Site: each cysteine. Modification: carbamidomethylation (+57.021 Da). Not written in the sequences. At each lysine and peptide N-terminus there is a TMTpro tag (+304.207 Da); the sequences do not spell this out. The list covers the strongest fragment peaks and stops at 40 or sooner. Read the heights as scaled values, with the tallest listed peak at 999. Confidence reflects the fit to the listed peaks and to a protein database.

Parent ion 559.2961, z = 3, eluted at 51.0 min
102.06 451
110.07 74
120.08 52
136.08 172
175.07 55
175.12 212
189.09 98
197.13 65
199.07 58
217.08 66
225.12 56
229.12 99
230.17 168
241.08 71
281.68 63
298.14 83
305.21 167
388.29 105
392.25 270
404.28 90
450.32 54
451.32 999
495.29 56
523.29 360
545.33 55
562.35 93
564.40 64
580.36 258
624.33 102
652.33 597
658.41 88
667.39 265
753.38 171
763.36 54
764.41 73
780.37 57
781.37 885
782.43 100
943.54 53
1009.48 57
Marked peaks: y1+ +K = 451.32 | y2+ +E = 580.36 | y3+ +S = 667.39 | b1+ +S = 392.25 | b2+ +M = 523.29 | b3+ +E = 652.33 | b4+ +E = 781.37 | b6+ +LD = 1009.48 | y2-H2O+ = 562.35 | y2-H2O++ = 281.68 | y4-H2O+ = 764.41 | b4-H2O+ = 763.36 | a2+ = 495.29 | a3+ = 624.33 | a4+ = 753.38 | int. SE-CO = 189.09 | int. SE-H2O = 199.07 | int. SE = 217.08 | int. LD = 229.12 | Imm-E = 102.06 | intact tag = 305.21
Peptide: SMEELDSEK - 99%
Monoisotopic mass: 1674.8631 Da | Backbone bonds with an ion: 7 of 8 | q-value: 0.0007 | Precursor neutral mass: 1674.866 Da

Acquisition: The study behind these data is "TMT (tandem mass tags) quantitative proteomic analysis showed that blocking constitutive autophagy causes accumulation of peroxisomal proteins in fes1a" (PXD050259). Organism(s): Arabidopsis thaliana. The sample: material: seedlings; medium: MS solid medium. The digest was prepared with trypsin. Recorded with HCD fragmentation (instrument: Q Exactive HF).